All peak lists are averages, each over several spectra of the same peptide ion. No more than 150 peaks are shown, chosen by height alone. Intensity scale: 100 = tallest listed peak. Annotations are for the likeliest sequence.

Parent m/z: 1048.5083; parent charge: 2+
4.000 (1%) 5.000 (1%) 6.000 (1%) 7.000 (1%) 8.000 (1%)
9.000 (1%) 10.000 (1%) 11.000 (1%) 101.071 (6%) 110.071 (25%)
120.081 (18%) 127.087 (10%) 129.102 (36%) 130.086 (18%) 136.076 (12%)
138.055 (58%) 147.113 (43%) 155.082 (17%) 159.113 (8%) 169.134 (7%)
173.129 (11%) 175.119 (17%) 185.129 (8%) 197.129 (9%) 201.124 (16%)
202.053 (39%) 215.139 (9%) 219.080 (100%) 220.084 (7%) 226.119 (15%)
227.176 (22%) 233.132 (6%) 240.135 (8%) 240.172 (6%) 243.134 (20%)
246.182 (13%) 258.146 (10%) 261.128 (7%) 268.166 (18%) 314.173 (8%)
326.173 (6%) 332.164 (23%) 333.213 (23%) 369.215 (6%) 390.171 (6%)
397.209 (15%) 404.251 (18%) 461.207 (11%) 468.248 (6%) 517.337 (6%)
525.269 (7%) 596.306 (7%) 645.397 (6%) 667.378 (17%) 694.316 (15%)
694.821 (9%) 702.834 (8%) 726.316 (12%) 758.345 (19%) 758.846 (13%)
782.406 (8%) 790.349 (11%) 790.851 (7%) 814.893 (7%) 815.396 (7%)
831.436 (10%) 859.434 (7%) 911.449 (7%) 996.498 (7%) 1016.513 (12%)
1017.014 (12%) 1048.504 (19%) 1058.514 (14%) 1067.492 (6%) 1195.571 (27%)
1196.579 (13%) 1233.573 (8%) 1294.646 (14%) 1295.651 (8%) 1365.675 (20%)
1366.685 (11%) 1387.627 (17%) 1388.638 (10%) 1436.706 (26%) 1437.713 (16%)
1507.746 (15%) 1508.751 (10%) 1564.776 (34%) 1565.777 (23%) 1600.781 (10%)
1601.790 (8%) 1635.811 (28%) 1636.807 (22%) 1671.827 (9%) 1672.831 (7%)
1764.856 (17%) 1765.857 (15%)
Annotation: 147.113 -> y1 | 246.182 -> y2 | 333.213 -> y3 | 404.251 -> y4 | 517.337 -> y5 | 645.397 -> y6 | 782.406 -> y7 | 911.449 -> y8 | 1058.514 -> y9 | 1195.571 -> y10 | 1294.646 -> y11 | 1365.675 -> y12 | 1436.706 -> y13 | 1507.746 -> y14 | 1564.776 -> y15 | 1635.811 -> y16 | 1764.856 -> y17 | 219.080 -> b2 | 332.164 -> b3 | 461.207 -> b4 | 726.316 -> b14²⁺ | 790.349 -> b15²⁺ | 129.102 -> y1-H2O | 130.086 -> y1-NH3 | 155.082 -> b2-CH4SO | 268.166 -> b3-CH4SO | 397.209 -> b4-CH4SO | 468.248 -> b5-CH4SO | 525.269 -> b6-CH4SO | 596.306 -> b7-CH4SO | 1387.627 -> b14-CH4SO | 1016.513 -> precursor-CH4SO²⁺ | 1048.504 -> precursor²⁺ | 185.129 -> int LA | 215.139 -> int IE-CO | 233.132 -> int M[Oxidation]I-CO | 240.135 -> int ASV-H2O | 243.134 -> int IE | 258.146 -> int ASV | 261.128 -> int M[Oxidation]I | 314.173 -> int IEA | 390.171 -> int M[Oxidation]IE | 101.071 -> imm Q | 110.071 -> imm H | 120.081 -> imm F | 220.084 -> b2 M+1 | 790.851 -> b15²⁺ M+1 | 1017.014 -> precursor-CH4SO²⁺ M+1 | 1196.579 -> y10 M+1 | 1295.651 -> y11 M+1 | 1366.685 -> y12 M+1 | 1388.638 -> b14-CH4SO M+1 | 1437.713 -> y13 M+1 | 1508.751 -> y14 M+1 | 1565.777 -> y15 M+1 | 1636.807 -> y16 M+1 | 1765.857 -> y17 M+1
Top candidate: AM[Oxidation]IEAGAAAVHFEDQLASVK + a sodium ion in place of a proton (+21.982 Da) (site open) (prob. 99%)
Protein: Isocitrate lyase (aceA, P0A9G6)
Residues: 174-193
Protein's organism: Escherichia coli

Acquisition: The sample was obtained from Escherichia coli. Dissociation method: HCD.